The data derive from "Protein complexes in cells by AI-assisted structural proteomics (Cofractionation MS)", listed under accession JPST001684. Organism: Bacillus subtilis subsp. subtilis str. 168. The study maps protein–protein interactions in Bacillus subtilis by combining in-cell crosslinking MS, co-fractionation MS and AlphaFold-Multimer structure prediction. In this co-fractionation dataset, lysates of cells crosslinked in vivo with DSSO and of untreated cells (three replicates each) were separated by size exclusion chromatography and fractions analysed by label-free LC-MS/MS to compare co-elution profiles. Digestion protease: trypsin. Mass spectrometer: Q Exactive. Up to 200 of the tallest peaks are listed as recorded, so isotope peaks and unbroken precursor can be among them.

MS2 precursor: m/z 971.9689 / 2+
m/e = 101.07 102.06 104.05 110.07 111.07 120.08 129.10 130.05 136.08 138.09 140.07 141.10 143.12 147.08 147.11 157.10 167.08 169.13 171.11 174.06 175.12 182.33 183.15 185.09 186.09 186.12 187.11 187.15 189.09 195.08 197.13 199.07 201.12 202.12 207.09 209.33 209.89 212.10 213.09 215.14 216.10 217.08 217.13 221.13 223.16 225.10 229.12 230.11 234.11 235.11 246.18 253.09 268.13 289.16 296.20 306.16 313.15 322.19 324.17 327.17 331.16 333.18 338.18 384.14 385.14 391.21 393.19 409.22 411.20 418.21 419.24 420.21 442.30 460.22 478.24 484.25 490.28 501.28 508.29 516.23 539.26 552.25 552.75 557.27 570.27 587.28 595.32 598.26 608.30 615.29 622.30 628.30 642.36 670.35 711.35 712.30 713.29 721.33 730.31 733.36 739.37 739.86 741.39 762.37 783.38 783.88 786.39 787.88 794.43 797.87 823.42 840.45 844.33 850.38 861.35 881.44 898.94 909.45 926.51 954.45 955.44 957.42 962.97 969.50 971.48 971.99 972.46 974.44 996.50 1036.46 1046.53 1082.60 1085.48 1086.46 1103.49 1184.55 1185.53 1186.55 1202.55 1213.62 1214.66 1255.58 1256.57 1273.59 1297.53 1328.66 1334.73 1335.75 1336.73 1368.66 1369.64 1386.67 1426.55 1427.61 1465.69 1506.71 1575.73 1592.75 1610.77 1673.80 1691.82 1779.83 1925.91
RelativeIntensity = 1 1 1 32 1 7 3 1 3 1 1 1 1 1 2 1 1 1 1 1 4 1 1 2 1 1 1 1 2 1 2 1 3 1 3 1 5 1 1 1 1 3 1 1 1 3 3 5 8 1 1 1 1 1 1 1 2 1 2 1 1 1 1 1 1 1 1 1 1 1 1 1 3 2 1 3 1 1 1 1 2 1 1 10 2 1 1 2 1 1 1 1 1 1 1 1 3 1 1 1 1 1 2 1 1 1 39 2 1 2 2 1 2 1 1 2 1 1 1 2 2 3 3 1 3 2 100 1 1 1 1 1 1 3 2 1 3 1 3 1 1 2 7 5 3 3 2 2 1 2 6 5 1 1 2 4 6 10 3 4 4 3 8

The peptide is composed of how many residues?
Its length is 17 residues.

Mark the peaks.
a1+	101.07
immonium E	102.06
immonium M	104.05
immonium H	110.07
immonium H iso1	111.07
immonium F	120.08
y1-NH3+	130.05
internal VA-CO	143.12
y1+	147.08
internal VA	171.11
internal SV	187.11
internal EV-CO	201.12
a2+	202.12
internal HS-H2O	207.09
b2-H2O+	212.10
b2-NH3+	213.09
y2-H2O+	216.10
y2-NH3+	217.08
internal HS	225.10
internal EV	229.12
b2+	230.11
y2+	234.11
internal HD	253.09
internal HSV-H2O	306.16
b3-H2O+	313.15
internal ALH	322.19
internal HSV	324.17
b3+	331.16
y3+	333.18
internal LHS	338.18
internal HDM	384.14
internal ALHS	409.22
y4+	420.21
b4-H2O+	460.22
b4+	478.24
y5-H2O+	539.26
b9++	552.25
y5+	557.27
b5-NH3+	598.26
b5+	615.29
b11-H2O++	628.30
y6+	670.35
b6-H2O+	712.30
b6-NH3+	713.29
b6+	730.31
y13++	733.36
y7+	741.39
b13++	762.37
y14-H2O++	797.87
y8-NH3+	823.42
y8+	840.45
b7-NH3+	844.33
b7+	861.35
b16++	898.94
b8-NH3+	957.42
precursor-H2O++	962.97
y9+	969.50
b8+	974.44
y10+	1082.60
b9-H2O+	1085.48
b9-NH3+	1086.46
b9+	1103.49
b10-H2O+	1184.55
b10-NH3+	1185.53
b10+	1202.55
y11+	1213.62
b11-H2O+	1255.58
b11-NH3+	1256.57
b11+	1273.59
y12+	1328.66
b12-H2O+	1368.66
b12-NH3+	1369.64
b12+	1386.67
y13+	1465.69
b13-NH3+	1506.71
b14-H2O+	1592.75
b14+	1610.77
b15-H2O+	1691.82
b16-NH3+	1779.83

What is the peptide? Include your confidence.
QTTFHDMIEVALHSVSQ
Confidence: firm

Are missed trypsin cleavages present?
Missed cleavages: none.

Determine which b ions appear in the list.
b2, b3, b4, b5, b6, b7, b8, b9, b10, b11, b12, b13, b14 and b16.